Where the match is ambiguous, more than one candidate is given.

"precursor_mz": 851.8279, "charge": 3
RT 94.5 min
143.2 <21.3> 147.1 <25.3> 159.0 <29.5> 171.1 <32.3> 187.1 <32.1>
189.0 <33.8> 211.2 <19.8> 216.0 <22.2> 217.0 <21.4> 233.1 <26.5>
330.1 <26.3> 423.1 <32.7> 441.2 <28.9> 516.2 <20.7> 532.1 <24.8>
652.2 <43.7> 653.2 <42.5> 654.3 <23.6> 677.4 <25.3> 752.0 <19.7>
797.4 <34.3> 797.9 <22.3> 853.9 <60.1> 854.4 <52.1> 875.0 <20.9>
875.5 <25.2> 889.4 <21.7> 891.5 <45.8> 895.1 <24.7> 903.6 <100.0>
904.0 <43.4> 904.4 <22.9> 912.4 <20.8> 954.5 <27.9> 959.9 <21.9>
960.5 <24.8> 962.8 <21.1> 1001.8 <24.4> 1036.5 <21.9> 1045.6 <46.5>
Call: [Carbamidomethyl]-LPLQSVKMLVVRGDIVLTSVDTL
Confidence: long shot
Alternatives: LPLQSVKM[Carbamidomethyl]LVVRGDIVLTSVDTL (long shot)
Too few site-determining ions to place the modification firmly.
Neutral mass: 2552.462 Da
Fragment annotation, taking the likeliest candidate:
* 143.2 = a1
* 171.1 = b1
* 233.1 = y2
* 330.1 = y3-18
* 516.2 = y5-18
* 532.1 = b14^3
* 677.4 = b6-18
* 797.4 = b14^2
* 853.9 = b15^2
* 903.6 = b16^2
* 954.5 = b8
* 959.9 = b17^2
* 960.5 = y9
* 1001.8 = b18-18^2

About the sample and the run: The sample was digested using trypsin. How were the ions fragmented? By HCD. Low-resolution MS/MS; allow 0.5 m/z on fragment masses.